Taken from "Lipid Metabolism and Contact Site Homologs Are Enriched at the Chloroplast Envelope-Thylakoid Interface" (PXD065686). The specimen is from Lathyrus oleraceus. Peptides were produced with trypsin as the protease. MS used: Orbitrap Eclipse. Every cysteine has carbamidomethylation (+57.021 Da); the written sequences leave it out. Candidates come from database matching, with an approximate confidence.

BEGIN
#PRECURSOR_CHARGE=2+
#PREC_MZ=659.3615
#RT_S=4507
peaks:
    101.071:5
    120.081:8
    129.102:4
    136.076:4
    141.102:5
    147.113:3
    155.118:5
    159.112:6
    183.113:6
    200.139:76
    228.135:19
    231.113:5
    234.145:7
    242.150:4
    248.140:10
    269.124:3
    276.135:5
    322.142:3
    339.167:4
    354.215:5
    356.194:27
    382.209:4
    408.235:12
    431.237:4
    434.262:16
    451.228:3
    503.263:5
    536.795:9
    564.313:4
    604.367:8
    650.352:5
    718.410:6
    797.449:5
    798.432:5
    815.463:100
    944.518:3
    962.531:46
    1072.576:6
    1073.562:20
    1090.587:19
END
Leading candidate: NIQFPNGISLSK
Reliability: near certain, 99%
Close rivals: none
Modifications: none
Precursor error: -0.3 ppm
Bond coverage: 8 of 11
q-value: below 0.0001
Peak annotations: 147.113 = y1+, 234.145 = y2+, 434.262 = y4+, 604.367 = y6+, 718.410 = y7+, 815.463 = y8+, 408.235 = y8++, 962.531 = y9+, 1090.587 = y10+, 228.135 = b2+, 356.194 = b3+, 503.263 = b4+, 129.102 = y1-H2O+, 797.449 = y8-H2O+, 798.432 = y8-NH3+, 944.518 = y9-H2O+, 1072.576 = y10-H2O+, 1073.562 = y10-NH3+, 536.795 = y10-H2O++, 339.167 = b3-NH3+, 200.139 = a2+, 650.352 = prec-H2O++, 242.150 = int. IQ, 248.140 = int. QF-CO, 269.124 = int. PNG, 276.135 = int. QF, 382.209 = int. PNGI, 101.071 = imm(Q), 120.081 = imm(F)